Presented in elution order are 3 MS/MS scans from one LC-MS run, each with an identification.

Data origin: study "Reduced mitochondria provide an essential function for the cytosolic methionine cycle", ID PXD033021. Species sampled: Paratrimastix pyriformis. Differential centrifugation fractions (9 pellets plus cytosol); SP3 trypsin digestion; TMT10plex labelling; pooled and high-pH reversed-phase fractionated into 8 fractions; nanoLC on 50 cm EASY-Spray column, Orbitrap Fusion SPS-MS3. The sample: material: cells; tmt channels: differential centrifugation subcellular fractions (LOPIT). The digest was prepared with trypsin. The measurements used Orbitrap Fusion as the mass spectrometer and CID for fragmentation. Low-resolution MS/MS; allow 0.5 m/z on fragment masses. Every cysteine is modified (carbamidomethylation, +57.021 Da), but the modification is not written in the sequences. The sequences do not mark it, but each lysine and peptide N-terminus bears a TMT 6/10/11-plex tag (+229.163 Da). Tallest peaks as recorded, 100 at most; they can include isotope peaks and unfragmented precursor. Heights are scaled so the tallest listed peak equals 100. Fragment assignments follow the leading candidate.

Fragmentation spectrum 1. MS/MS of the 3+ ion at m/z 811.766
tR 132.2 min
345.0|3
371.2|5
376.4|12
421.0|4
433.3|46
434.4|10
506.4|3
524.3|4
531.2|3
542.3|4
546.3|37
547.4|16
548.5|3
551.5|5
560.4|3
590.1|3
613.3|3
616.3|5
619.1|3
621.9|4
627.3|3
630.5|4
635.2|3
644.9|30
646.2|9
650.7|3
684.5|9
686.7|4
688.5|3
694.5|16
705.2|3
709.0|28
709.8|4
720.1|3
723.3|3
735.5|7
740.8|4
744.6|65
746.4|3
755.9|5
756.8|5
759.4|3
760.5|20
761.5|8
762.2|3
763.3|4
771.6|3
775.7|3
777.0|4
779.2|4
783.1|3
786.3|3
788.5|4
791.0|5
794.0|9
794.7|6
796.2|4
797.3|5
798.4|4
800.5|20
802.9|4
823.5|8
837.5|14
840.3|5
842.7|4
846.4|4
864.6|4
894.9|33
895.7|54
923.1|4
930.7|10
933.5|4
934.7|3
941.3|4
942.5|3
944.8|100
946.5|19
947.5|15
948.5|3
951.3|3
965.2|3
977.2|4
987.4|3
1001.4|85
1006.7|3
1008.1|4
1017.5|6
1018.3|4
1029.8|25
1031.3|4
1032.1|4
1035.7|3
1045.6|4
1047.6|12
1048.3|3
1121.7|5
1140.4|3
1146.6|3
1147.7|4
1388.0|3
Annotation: y1 = 376.4, y2 = 433.3, y3 = 546.3, b4 = 684.5, b10²⁺ = 709.0, b11²⁺ = 744.6, y5 = 760.5, y5 13C = 761.5, b12²⁺ = 837.5, b13²⁺ = 894.9, b14²⁺ = 944.8, y6 = 946.5, b15²⁺ = 1001.4, y7 = 1017.5, y7 13C = 1018.3, b16²⁺ = 1029.8, y8 = 1146.6
Top candidate: GFIHGVCTWEAWDVIGK - firm
Modifications: only the fixed ones; Formula: C108[13C]8H171N25[15N]2O28S; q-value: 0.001; Taxon: Paratrimastix pyriformis

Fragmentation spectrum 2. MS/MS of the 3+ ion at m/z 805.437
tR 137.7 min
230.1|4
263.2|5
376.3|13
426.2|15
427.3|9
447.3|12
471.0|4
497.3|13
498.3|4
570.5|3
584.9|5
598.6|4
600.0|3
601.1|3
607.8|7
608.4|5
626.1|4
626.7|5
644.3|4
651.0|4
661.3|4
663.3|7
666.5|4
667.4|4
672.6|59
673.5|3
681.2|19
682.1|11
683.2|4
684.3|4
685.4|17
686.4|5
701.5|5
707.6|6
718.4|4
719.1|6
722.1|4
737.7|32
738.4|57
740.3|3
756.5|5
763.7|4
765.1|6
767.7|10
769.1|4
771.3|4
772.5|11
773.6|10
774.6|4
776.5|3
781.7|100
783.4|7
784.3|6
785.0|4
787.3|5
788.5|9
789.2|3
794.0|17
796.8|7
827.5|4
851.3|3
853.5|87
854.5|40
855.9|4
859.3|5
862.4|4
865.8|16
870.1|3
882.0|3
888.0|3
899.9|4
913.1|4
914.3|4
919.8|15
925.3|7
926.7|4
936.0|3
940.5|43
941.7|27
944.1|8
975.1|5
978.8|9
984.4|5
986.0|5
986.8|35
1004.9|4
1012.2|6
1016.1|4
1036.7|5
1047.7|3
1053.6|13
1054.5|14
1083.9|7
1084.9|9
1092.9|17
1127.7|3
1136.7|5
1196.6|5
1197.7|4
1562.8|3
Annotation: b2 = 426.2, b3 = 497.3, b3 13C = 498.3, y12²⁺ = 601.1, y7-H2O = 667.4, b11-H2O²⁺ = 672.6, b11²⁺ or b5 = 681.2, y7 = 685.4, y7 13C = 686.4, b12²⁺ = 738.4, y8 = 756.5, b13-H2O²⁺ = 772.5, b13²⁺ = 781.7, y9 = 853.5, y9 13C = 854.5, b15²⁺ = 865.8, y10 = 940.5, y10 13C = 941.7, y11 = 1053.6, b9 = 1127.7, b10-H2O = 1196.6, b10-H2O 13C = 1197.7
Top candidate: PVAPSPFSDSFLSPAPATLAGR - firm
Modifications: only the fixed ones; Formula: C108[13C]4H173N26[15N]O32; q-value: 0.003; Taxon: Paratrimastix pyriformis

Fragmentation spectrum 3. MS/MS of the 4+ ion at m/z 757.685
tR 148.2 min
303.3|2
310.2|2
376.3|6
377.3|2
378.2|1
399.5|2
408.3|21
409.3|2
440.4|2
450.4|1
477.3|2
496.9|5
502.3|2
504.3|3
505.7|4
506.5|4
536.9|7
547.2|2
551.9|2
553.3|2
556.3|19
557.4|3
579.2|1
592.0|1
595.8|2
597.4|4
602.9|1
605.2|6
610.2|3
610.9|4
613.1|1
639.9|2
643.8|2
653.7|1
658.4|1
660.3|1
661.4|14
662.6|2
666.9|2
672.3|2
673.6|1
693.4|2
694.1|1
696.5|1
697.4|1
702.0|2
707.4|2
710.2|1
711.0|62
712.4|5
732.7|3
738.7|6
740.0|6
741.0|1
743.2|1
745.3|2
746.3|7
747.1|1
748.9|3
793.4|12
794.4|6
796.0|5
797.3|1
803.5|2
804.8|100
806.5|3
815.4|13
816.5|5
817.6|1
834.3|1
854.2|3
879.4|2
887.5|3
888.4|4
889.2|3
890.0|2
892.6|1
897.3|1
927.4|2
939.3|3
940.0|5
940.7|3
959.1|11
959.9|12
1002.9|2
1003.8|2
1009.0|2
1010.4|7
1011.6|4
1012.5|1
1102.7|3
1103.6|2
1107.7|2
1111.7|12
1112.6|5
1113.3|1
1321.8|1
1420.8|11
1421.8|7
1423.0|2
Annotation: y1 = 376.3, y5²⁺ = 408.3, y2 = 504.3, b9²⁺ = 556.3, y3 = 605.2, b11²⁺ = 661.4, b12²⁺ = 711.0, y13²⁺ = 804.8, y5 = 815.4, y5 13C = 816.5, b7-H2O = 879.4, y16²⁺ = 959.1, b8 = 1010.4, y7 = 1011.6, y7 13C = 1012.5, b9 = 1111.7, b9 13C = 1112.6, b12 = 1420.8, b12 13C = 1421.8
Top candidate: GYTGSTTLTPLVPPAPFSPVPITQK - firm
Modifications: only the fixed ones; Formula: C136[13C]8H229N29[15N]2O39; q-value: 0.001; Taxon: Paratrimastix pyriformis